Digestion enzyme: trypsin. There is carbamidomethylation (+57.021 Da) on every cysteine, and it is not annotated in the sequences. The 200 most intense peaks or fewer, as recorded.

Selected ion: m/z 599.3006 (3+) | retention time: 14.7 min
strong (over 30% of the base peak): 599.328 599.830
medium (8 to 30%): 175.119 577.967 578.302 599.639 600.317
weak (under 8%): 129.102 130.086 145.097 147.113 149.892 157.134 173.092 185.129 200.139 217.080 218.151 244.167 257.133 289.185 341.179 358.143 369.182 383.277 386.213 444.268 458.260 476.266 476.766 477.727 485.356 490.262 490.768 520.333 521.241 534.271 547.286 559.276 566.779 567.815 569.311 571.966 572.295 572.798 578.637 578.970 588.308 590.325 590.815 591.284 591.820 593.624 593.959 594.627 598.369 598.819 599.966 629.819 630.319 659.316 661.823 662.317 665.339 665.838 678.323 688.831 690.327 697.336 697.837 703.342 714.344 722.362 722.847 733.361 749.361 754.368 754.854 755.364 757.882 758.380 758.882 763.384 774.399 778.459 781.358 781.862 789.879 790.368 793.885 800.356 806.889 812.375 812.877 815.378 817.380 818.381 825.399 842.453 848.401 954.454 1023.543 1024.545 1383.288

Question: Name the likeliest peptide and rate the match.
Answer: {"ALM(ox)RPIGSHNDNANAAK": 0.99}

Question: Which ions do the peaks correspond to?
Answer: 147.11 y1; 218.15 y2; 289.19 y3; 145.10 y3^2; 588.31 y6; 703.34 y7; 817.38 y8; 954.45 y9; 477.73 y9^2; 521.24 y10^2; 185.13 b2; 842.45 b8; 490.26 b9^2; 547.29 b10^2; 661.82 b12^2; 697.34 b13^2; 754.37 b14^2; 789.88 b15^2; 825.40 b16^2; 129.10 y1-18; 130.09 y1-17; 200.14 y2-18; 800.36 y8-17; 778.46 b8-64; 688.83 b13-17^2; 781.36 b15-17^2; 157.13 a2; 577.97 parent-64^3; 593.62 parent-17^3; 578.30 parent-64^3 M+1; 578.64 parent-64^3 M+2; 578.97 parent-64^3 M+3; 593.96 parent-17^3 M+1; 697.84 b13^2 M+1; 781.86 b15-17^2 M+1; 818.38 y8 M+1

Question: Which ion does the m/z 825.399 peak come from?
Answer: m/z 825.399 represents b16^2, namely the first 16 residues (ALMRPIGSHNDNANAA), charge 2+.